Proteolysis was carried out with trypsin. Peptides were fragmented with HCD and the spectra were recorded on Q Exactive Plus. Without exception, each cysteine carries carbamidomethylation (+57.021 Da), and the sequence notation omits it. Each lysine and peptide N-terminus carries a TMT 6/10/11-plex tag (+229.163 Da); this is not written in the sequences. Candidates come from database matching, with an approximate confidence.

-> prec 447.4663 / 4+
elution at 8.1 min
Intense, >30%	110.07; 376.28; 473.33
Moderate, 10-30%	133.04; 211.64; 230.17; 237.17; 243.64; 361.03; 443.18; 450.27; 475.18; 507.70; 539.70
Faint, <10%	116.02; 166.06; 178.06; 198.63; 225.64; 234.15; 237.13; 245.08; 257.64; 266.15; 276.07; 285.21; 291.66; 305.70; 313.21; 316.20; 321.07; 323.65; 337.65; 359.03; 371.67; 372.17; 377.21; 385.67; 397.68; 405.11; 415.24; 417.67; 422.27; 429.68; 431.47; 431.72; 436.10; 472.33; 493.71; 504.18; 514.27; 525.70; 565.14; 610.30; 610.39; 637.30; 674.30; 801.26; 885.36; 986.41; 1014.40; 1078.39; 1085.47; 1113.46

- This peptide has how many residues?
  Peptide length = 10 residues.

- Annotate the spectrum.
  376.28	y1+ +K
473.33	y2+ +P
237.17	y2++
610.39	y3+ +H
305.70	y3++
637.30	y8++
377.21	b1+ +M[+15.9949]
514.27	b2+ +H
257.64	b2++
674.30	b3+ +C
337.65	b3++
417.67	b4++ +C
475.18	b5++ +D
1078.39	b6+ +E
539.70	b6++
450.27	b2-CH4SO+
610.30	b3-CH4SO+
885.36	b5-CH4SO+
1014.40	b6-CH4SO+
1113.46	b7-CH4SO+
431.47	precursor-CH4SO++++
237.13	internal VH
245.08	internal DE
276.07	internal CD
321.07	internal CC
405.11	internal CDE
436.10	internal CCD
504.18	internal CDEV
565.14	internal CCDE
110.07	imm H
133.04	imm C(cam)
230.17	intact tag
431.72	precursor-CH4SO++++ 13C

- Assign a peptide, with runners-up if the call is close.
  1) M[+15.9949]HCCDEVHPK [near certain, 99%]

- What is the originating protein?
  DNA replication licensing factor MCM6 (RCJMB04_11p11, Q5ZKB2), residues 635 to 644 (shared; other genes: 2).

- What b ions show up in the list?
  b1, b2, b3, b4, b5 and b6.